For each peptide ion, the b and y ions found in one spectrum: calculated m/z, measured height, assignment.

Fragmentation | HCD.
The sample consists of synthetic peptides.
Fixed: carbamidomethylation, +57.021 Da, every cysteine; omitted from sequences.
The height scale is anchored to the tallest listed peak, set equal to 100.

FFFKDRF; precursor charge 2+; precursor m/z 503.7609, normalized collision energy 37
1. mz:712.378 rel_int:100 annotation:y5
2. mz:565.309 rel_int:73 annotation:y4
3. mz:859.446 rel_int:27 annotation:y6
4. mz:322.187 rel_int:19 annotation:y2
5. mz:437.214 rel_int:16 annotation:y3
6. mz:430.227 rel_int:13 annotation:y6²⁺
7. mz:356.692 rel_int:12 annotation:y5²⁺
8. mz:166.086 rel_int:9 annotation:y1
9. mz:295.144 rel_int:9 annotation:b2
10. mz:283.158 rel_int:4 annotation:y4²⁺

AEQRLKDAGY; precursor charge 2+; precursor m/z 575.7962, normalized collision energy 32
1. mz:841.453 rel_int:100 annotation:b7
2. mz:239.103 rel_int:94 annotation:y2
3. mz:726.426 rel_int:84 annotation:b6
4. mz:485.247 rel_int:82 annotation:b4
5. mz:475.756 rel_int:80 annotation:y8²⁺
6. mz:456.749 rel_int:73 annotation:b8²⁺
7. mz:182.081 rel_int:72 annotation:y1
8. mz:421.230 rel_int:69 annotation:b7²⁺
9. mz:201.087 rel_int:37 annotation:b2
10. mz:950.505 rel_int:35 annotation:y8
11. mz:598.331 rel_int:33 annotation:b5
12. mz:912.490 rel_int:27 annotation:b8
13. mz:969.511 rel_int:26 annotation:b9
14. mz:540.278 rel_int:25 annotation:y9²⁺
15. mz:822.447 rel_int:18 annotation:y7
16. mz:310.140 rel_int:15 annotation:y3
17. mz:425.167 rel_int:10 annotation:y4
18. mz:666.346 rel_int:9 annotation:y6
19. mz:363.716 rel_int:7 annotation:b6²⁺
20. mz:329.146 rel_int:5 annotation:b3
21. mz:1079.548 rel_int:3 annotation:y9

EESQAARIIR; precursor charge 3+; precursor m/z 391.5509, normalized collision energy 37
1. mz:457.780 rel_int:100 annotation:y8²⁺
2. mz:175.119 rel_int:87 annotation:y1
3. mz:350.235 rel_int:87 annotation:y6²⁺
4. mz:401.287 rel_int:36 annotation:y3
5. mz:314.716 rel_int:35 annotation:y5²⁺
6. mz:414.264 rel_int:27 annotation:y7²⁺
7. mz:288.203 rel_int:25 annotation:y2
8. mz:522.301 rel_int:13 annotation:y9²⁺
9. mz:279.198 rel_int:7 annotation:y4²⁺
10. mz:259.092 rel_int:2 annotation:b2

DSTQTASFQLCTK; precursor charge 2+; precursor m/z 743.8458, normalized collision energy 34
1. mz:408.191 rel_int:100 annotation:y3
2. mz:521.275 rel_int:59 annotation:y4
3. mz:883.434 rel_int:58 annotation:y7
4. mz:954.471 rel_int:52 annotation:y8
5. mz:147.113 rel_int:51 annotation:y1
6. mz:1055.519 rel_int:50 annotation:y9
7. mz:248.160 rel_int:35 annotation:y2
8. mz:796.402 rel_int:32 annotation:y6
9. mz:649.334 rel_int:31 annotation:y5
10. mz:203.066 rel_int:29 annotation:b2
11. mz:533.220 rel_int:11 annotation:b5
12. mz:1183.578 rel_int:6 annotation:y10
13. mz:432.173 rel_int:5 annotation:b4
14. mz:304.114 rel_int:4 annotation:b3

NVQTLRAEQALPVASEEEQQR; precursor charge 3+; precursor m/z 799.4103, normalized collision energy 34
1. mz:1172.554 rel_int:100 annotation:y10
2. mz:976.433 rel_int:44 annotation:y8
3. mz:1224.670 rel_int:34 annotation:b11
4. mz:1111.585 rel_int:33 annotation:b10
5. mz:905.396 rel_int:27 annotation:y7
6. mz:556.296 rel_int:16 annotation:b10²⁺
7. mz:1075.501 rel_int:13 annotation:y9
8. mz:520.778 rel_int:12 annotation:b9²⁺
9. mz:689.321 rel_int:12 annotation:y5
10. mz:912.490 rel_int:12 annotation:b8
11. mz:214.119 rel_int:11 annotation:b2
12. mz:586.781 rel_int:10 annotation:y10²⁺
13. mz:560.279 rel_int:9 annotation:y4
14. mz:818.364 rel_int:9 annotation:y6
15. mz:175.119 rel_int:7 annotation:y1
16. mz:431.236 rel_int:7 annotation:y3
17. mz:1040.548 rel_int:7 annotation:b9
18. mz:1092.056 rel_int:7 annotation:y19²⁺
19. mz:342.177 rel_int:4 annotation:b3
20. mz:712.410 rel_int:4 annotation:b6
21. mz:303.178 rel_int:3 annotation:y2
22. mz:456.749 rel_int:3 annotation:b8²⁺
23. mz:783.447 rel_int:3 annotation:b7
24. mz:1028.027 rel_int:3 annotation:y18²⁺
25. mz:443.225 rel_int:2 annotation:b4
26. mz:1285.638 rel_int:2 annotation:y11

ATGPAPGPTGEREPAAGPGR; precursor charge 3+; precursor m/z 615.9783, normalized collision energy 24
1. mz:724.866 rel_int:100 annotation:y15²⁺
2. mz:837.421 rel_int:27 annotation:y18²⁺
3. mz:808.911 rel_int:10 annotation:y17²⁺
4. mz:398.203 rel_int:9 annotation:b5
5. mz:760.384 rel_int:8 annotation:y16²⁺
6. mz:676.339 rel_int:7 annotation:y14²⁺
7. mz:173.092 rel_int:5 annotation:b2
8. mz:647.829 rel_int:4 annotation:y13²⁺
9. mz:327.166 rel_int:3 annotation:b4
10. mz:625.342 rel_int:1 annotation:y7

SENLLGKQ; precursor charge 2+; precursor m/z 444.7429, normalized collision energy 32
1. mz:332.193 rel_int:100 annotation:y3
2. mz:217.082 rel_int:98 annotation:b2
3. mz:445.277 rel_int:80 annotation:y4
4. mz:331.125 rel_int:62 annotation:b3
5. mz:147.076 rel_int:57 annotation:y1
6. mz:672.404 rel_int:44 annotation:y6
7. mz:275.171 rel_int:36 annotation:y2
8. mz:558.361 rel_int:24 annotation:y5
9. mz:444.209 rel_int:17 annotation:b4

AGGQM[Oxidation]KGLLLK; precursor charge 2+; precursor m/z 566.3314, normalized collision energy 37
1. mz:147.113 rel_int:100 annotation:y1
2. mz:260.197 rel_int:60 annotation:y2
3. mz:759.382 rel_int:36 annotation:b8
4. mz:543.386 rel_int:27 annotation:y5
5. mz:186.087 rel_int:24 annotation:b3
6. mz:872.466 rel_int:24 annotation:b9
7. mz:671.481 rel_int:19 annotation:y6
8. mz:129.066 rel_int:18 annotation:b2
9. mz:373.281 rel_int:18 annotation:y3
10. mz:314.146 rel_int:14 annotation:b4
11. mz:646.298 rel_int:14 annotation:b7
12. mz:530.813 rel_int:12 annotation:y10²⁺
13. mz:818.517 rel_int:11 annotation:y7
14. mz:461.181 rel_int:7 annotation:b5
15. mz:589.276 rel_int:7 annotation:b6
16. mz:502.302 rel_int:5 annotation:y9²⁺
17. mz:380.195 rel_int:4 annotation:b8²⁺
18. mz:486.365 rel_int:4 annotation:y4
19. mz:985.550 rel_int:4 annotation:b10
20. mz:409.762 rel_int:2 annotation:y7²⁺
21. mz:436.737 rel_int:1 annotation:b9²⁺
22. mz:493.279 rel_int:1 annotation:b10²⁺

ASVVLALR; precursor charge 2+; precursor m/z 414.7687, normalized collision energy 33
1. mz:571.393 rel_int:100 annotation:y5
2. mz:472.324 rel_int:93 annotation:y4
3. mz:175.119 rel_int:40 annotation:y1
4. mz:359.240 rel_int:36 annotation:y3
5. mz:670.461 rel_int:31 annotation:y6
6. mz:159.076 rel_int:15 annotation:b2
7. mz:258.145 rel_int:8 annotation:b3
8. mz:288.203 rel_int:8 annotation:y2
9. mz:757.493 rel_int:8 annotation:y7
10. mz:357.213 rel_int:4 annotation:b4
11. mz:335.734 rel_int:1 annotation:y6²⁺

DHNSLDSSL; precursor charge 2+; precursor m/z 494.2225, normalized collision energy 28
1. mz:132.102 rel_int:100 annotation:y1
2. mz:682.279 rel_int:90 annotation:b6
3. mz:219.134 rel_int:74 annotation:y2
4. mz:769.311 rel_int:48 annotation:b7
5. mz:567.252 rel_int:39 annotation:b5
6. mz:454.168 rel_int:36 annotation:b4
7. mz:856.343 rel_int:36 annotation:b8
8. mz:253.093 rel_int:35 annotation:b2
9. mz:367.136 rel_int:19 annotation:b3
10. mz:341.643 rel_int:11 annotation:b6²⁺
11. mz:306.166 rel_int:8 annotation:y3
12. mz:385.159 rel_int:8 annotation:b7²⁺
13. mz:284.130 rel_int:3 annotation:b5²⁺
14. mz:421.193 rel_int:2 annotation:y4
15. mz:110.071 rel_int:1 annotation:immonium H